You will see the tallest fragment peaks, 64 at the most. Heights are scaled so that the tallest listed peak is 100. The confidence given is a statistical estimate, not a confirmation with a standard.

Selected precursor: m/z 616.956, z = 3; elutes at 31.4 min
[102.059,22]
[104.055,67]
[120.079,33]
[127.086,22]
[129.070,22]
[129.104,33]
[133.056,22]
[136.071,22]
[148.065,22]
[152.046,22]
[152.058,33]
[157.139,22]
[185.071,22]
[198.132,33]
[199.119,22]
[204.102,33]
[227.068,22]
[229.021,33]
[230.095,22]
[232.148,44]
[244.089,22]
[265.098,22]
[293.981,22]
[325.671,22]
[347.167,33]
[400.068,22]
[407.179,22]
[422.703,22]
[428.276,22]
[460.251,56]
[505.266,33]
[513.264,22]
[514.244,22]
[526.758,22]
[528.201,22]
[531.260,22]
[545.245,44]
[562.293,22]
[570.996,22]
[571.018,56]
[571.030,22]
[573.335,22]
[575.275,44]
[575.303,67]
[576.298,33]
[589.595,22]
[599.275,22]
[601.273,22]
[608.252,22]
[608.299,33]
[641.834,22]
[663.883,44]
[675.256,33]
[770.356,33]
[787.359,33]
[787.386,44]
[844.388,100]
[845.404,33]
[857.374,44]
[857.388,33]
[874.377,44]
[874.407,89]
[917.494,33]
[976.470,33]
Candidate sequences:
- AMRDAIEGMNGQDLDGR [90%]
Modified residues: none
Molecular formula: C72H121N25O28S2
Share of listed intensity explained: 29%
Bonds covered: 7 of 16
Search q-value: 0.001
Observed mass: 1847.846 Da
Stretches of unproven order: A1-A5, I6-E7, N10-Q12, D15-R17
Peaks accounted for:
347.167 y3 +DGR
460.251 y4 +L
575.275 y5 +D
874.407 y8 +NGQ
545.245 b5
787.386 b7 +IE
844.388 b8 +G
422.703 b8++
857.374 y8-NH3
185.071 b2-H2O
770.356 b7-NH3
104.055 imm M

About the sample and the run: This one is from Cannabis sativa. Sample conditions: material: hypocotyl; treatment: cadmium + silicon. Protein cleavage by trypsin. Instrument: TripleTOF 6600; fragmentation: CID.